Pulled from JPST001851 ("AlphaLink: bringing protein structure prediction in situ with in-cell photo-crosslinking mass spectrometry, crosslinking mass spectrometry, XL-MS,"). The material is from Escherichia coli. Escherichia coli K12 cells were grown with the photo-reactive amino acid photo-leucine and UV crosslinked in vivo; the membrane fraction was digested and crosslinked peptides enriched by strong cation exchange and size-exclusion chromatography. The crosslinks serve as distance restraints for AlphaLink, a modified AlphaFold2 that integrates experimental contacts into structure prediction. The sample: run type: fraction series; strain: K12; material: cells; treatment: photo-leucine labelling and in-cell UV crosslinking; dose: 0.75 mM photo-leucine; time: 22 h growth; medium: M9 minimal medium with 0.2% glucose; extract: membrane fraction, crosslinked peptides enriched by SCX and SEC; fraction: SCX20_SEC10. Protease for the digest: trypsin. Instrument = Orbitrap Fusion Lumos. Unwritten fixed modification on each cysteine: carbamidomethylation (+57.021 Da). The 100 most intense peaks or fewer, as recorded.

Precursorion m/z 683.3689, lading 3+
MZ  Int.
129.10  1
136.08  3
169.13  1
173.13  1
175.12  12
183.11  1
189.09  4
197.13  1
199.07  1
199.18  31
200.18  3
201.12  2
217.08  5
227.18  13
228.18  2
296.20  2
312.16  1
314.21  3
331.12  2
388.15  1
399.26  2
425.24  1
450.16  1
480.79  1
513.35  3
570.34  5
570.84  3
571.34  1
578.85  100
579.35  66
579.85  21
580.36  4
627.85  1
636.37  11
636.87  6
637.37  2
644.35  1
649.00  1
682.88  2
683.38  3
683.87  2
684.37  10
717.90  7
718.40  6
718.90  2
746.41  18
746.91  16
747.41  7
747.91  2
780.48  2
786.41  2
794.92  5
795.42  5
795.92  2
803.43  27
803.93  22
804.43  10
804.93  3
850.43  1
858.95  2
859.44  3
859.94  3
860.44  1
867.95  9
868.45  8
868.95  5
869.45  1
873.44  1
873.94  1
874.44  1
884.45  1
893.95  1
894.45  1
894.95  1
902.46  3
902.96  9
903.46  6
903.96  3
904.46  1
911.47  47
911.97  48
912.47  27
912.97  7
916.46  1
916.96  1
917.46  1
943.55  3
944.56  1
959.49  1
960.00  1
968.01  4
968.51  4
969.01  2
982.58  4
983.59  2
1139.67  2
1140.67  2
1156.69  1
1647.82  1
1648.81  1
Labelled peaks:
175.12 y1
513.35 y4
399.26 y7²⁺
480.79 y8²⁺
1156.69 y10
578.85 y10²⁺
636.37 y11²⁺
717.90 y12²⁺
746.41 y13²⁺
803.43 y14²⁺
867.95 y15²⁺
911.47 y16²⁺
968.01 y17²⁺
227.18 b2
314.21 b3
780.48 y7-NH3
943.55 y8-NH3
1139.67 y10-NH3
570.34 y10-NH3²⁺
627.85 y11-NH3²⁺
794.92 y14-NH3²⁺
858.95 y15-H2O²⁺
859.44 y15-NH3²⁺
902.46 y16-H2O²⁺
902.96 y16-NH3²⁺
959.49 y17-NH3²⁺
296.20 b3-H2O
425.24 b4-H2O
199.18 a2
169.13 internal PV-CO
173.13 internal LS-CO
183.11 internal LS-H2O
189.09 internal SE-CO
197.13 internal PV
199.07 internal SE-H2O
201.12 internal LS
217.08 internal SE
312.16 internal DPV
331.12 internal SEN
388.15 internal SENG
450.16 internal NGYD
644.35 internal PVYGAR
136.08 imm Y
200.18 a2 iso1
228.18 b2 iso1
570.84 y10-NH3²⁺ iso1
571.34 y10-NH3²⁺ iso2
579.35 y10²⁺ iso1
579.85 y10²⁺ iso2
580.36 y10²⁺ iso3
636.87 y11²⁺ iso1
637.37 y11²⁺ iso2
718.40 y12²⁺ iso1
718.90 y12²⁺ iso2
746.91 y13²⁺ iso1
747.41 y13²⁺ iso2
747.91 y13²⁺ iso3
795.42 y14-NH3²⁺ iso1
795.92 y14-NH3²⁺ iso2
803.93 y14²⁺ iso1
804.43 y14²⁺ iso2
804.93 y14²⁺ iso3
859.94 y15-NH3²⁺ iso1
860.44 y15-NH3²⁺ iso2
868.45 y15²⁺ iso1
868.95 y15²⁺ iso2
869.45 y15²⁺ iso3
903.46 y16-NH3²⁺ iso1
903.96 y16-NH3²⁺ iso2
904.46 y16-NH3²⁺ iso3
911.97 y16²⁺ iso1
912.47 y16²⁺ iso2
912.97 y16²⁺ iso3
944.56 y8-NH3 iso1
960.00 y17-NH3²⁺ iso1
968.51 y17²⁺ iso1
969.01 y17²⁺ iso2
1140.67 y10-NH3 iso1
Proposed peptide: LLSENGYDPVYGARPLKR, 0.99
PTMs: none
Molecular formula: C92H146N26O27
Precursor error: -0.1 ppm
Backbone bonds with an ion: 12 of 17
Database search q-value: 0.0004
Source protein: Chaperone protein ClpB (clpB, P63285)
Location: 802-819
Organism: Escherichia coli
Precursor neutral mass: 2047.085 Da
Residues the ladder does not order: P9-V10, G12-R14, P15-K17